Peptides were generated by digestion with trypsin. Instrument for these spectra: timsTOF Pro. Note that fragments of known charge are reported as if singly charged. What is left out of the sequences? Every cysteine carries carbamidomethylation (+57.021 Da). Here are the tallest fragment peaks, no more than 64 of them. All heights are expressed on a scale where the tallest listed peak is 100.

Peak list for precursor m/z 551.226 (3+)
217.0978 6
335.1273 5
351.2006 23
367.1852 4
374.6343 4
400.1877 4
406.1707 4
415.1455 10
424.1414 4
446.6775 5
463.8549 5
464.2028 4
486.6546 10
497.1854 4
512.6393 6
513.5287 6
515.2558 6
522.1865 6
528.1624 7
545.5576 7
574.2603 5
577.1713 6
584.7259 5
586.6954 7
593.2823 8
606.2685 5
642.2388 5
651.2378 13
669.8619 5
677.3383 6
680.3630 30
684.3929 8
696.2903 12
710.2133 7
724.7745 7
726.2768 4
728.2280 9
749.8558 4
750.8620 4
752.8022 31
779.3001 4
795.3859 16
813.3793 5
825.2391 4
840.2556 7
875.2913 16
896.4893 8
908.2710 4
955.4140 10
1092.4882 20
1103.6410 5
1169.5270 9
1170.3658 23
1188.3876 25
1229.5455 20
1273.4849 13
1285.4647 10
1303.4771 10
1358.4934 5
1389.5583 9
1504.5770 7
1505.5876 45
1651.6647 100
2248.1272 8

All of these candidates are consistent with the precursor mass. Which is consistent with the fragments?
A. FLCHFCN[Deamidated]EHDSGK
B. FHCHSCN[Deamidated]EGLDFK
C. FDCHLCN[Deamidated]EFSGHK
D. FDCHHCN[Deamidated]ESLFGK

Choice D (FDCHHCN[Deamidated]ESLFGK).

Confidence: 99%
Fragment annotation: {"y3": 351.2006, "b7 2+": 486.6546, "precursor-NH3 3+": 545.5576, "y10-H2O 2+": 606.2685, "b10-H2O 2+": 642.2388, "b10 2+": 651.2378, "y6": 680.3630, "b11 2+": 724.7745, "y12 2+": 752.8022, "y7": 795.3859, "y8": 955.4140, "y9": 1092.4882, "b9-H2O": 1170.3658, "b9": 1188.3876, "y10": 1229.5455, "y11": 1389.5583, "y12": 1504.5770, "precursor": 1651.6647}